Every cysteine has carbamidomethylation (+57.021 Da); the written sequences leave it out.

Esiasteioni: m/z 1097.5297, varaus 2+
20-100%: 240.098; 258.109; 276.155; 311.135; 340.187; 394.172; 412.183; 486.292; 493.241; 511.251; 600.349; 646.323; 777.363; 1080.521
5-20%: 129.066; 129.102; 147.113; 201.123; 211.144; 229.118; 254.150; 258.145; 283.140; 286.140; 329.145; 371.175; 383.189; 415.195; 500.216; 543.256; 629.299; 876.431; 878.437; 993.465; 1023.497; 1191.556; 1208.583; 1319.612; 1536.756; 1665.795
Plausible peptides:
1. EQATVESLQQGFVMCPLEK (confidence 0.99)
Modifications: only the fixed ones
Calculated monoisotopic mass: 2193.0446 Da
Precursor mass error: +0.1 ppm
Intensity explained: 74%
Bonds covered: 13 of 18
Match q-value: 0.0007
Ion assignments:
129.10,y1-H2O
147.11,y1
201.12,int. TV
211.14,int. PL
229.12,int. VE
240.10,b2-H2O
258.11,b2
258.15,y2-H2O
276.16,y2
311.14,b3-H2O
329.15,b3
340.19,int. PLE
371.18,int. CPL
412.18,b4-H2O
486.29,y4
500.22,int. CPLE
511.25,b5-H2O
629.30,y5-NH3
646.32,y5
777.36,y6
876.43,y7
1023.50,y8
1080.52,y9
1191.56,y10-NH3
1208.58,y10
1319.61,y11-NH3
1536.76,y13
1665.80,y14

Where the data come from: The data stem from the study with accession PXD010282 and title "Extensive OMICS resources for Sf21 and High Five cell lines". Organisms in this study: Spodoptera frugiperda and Trichoplusia ni. Experimental condition: strain: Sf21; material: cells; extract: tryptic peptides, high pH reversed-phase prefractionated; method: MaxQuant Andromeda peak list, HCD FTMS. Proteins were subjected to digestion with trypsin. Peaks come from MaxQuant's processed lists, in which most multiply charged fragments are given as 1+.